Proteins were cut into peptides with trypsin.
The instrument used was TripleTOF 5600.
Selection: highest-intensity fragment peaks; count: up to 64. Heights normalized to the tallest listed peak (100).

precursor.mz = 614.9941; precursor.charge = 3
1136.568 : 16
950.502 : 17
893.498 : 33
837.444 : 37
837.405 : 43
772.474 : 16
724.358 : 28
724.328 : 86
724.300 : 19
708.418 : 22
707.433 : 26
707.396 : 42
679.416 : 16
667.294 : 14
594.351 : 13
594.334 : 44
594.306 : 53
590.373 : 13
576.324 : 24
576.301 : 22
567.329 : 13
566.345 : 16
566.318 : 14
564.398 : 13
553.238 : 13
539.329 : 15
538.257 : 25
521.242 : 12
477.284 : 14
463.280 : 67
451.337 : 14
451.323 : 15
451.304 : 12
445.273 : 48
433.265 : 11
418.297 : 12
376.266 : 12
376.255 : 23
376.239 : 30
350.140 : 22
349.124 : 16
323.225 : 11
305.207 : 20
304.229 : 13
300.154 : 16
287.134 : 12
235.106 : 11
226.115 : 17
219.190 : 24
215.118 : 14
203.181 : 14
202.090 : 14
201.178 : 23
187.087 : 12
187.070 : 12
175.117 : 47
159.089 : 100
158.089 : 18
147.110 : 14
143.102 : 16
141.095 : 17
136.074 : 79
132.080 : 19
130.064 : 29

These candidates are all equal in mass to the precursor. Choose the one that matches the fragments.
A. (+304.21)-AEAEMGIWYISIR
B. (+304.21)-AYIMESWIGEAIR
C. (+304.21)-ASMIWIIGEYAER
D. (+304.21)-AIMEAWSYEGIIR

Option C, (+304.21)-ASMIWIIGEYAER.

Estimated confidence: almost certain
Matched peaks: imm. Y 136.07 | imm. W 159.09 | y1+ 175.12 | int(GE) 187.07 | int(YA) 235.11 | y2-NH3+ 287.13 | int(IGE) 300.15 | b1+ 376.26 | b2-H2O+ 445.27 | b2+ 463.28 | y4-NH3+ 521.24 | y4+ 538.26 | a3+ 566.32 | b3-H2O+ 576.30 | b3+ 594.33 | y5+ 667.29 | b4+ 707.40 | y6+ 724.33 | y7+ 837.41 | b5+ 893.50 | y8+ 950.50 | y9+ 1136.57